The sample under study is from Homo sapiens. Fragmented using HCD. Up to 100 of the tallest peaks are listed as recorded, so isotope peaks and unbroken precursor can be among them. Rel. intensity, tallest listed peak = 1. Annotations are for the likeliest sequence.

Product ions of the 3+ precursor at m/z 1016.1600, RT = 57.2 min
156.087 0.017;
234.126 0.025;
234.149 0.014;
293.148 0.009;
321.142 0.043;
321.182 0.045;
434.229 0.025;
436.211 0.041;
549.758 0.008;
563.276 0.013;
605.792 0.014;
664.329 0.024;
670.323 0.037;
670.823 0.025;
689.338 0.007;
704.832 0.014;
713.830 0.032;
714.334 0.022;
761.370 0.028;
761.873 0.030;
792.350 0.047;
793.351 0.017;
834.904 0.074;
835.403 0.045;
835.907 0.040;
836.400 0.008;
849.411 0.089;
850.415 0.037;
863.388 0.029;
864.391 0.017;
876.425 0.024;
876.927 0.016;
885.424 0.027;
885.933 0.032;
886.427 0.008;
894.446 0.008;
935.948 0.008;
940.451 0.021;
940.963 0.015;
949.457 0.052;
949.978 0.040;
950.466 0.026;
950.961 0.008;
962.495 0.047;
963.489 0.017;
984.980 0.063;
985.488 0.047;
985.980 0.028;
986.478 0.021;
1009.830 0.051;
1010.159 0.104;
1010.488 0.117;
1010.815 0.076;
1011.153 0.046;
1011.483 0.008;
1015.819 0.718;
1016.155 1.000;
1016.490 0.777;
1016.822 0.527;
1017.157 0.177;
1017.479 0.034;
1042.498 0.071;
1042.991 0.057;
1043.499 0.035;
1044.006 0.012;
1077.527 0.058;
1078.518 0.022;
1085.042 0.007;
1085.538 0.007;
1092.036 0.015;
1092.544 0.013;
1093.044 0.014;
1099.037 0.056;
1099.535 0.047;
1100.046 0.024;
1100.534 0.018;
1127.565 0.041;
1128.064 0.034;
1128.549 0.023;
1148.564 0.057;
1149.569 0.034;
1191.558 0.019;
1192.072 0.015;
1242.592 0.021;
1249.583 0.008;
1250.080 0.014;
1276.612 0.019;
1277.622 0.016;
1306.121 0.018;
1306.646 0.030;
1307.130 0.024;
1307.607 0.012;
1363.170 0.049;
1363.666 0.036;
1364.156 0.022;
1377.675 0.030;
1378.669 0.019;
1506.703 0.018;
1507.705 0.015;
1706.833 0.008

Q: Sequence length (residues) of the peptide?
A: It has 28 residues.

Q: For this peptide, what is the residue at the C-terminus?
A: K (lysine).

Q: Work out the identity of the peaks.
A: 234.149 -> y2 | 321.182 -> y3 | 436.211 -> y4 | 664.329 -> y6 | 689.338 -> y13^2 | 849.411 -> y8 | 850.415 -> y8 M+1 | 885.933 -> b16^2 | 886.427 -> b16^2 M+1 | 949.978 -> b17^2 | 962.495 -> y9 | 1010.159 -> precursor-H2O^3 | 1010.488 -> precursor-H2O^3 M+1 | 1010.815 -> precursor-H2O^3 M+2 | 1011.153 -> precursor-H2O^3 M+3 | 1077.527 -> y10 | 1092.036 -> y20^2 | 1092.544 -> y20^2 M+1 | 1093.044 -> y20^2 M+2 | 1127.565 -> y21^2 | 1128.064 -> y21^2 M+1 | 1148.564 -> y11 | 1149.569 -> y11 M+1 | 1276.612 -> y12 | 1277.622 -> y12 M+1 | 1306.646 -> y24^2 | 1363.170 -> y25^2 | 1363.666 -> y25^2 M+1 | 1364.156 -> y25^2 M+2 | 1377.675 -> y13 | 1378.669 -> y13 M+1 | 1506.703 -> y14 | 1507.705 -> y14 M+1 | 1706.833 -> y16

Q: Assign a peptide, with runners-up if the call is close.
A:
1. ALHLENDAPHLESLETQADLGQDLDSSK: confident, 99%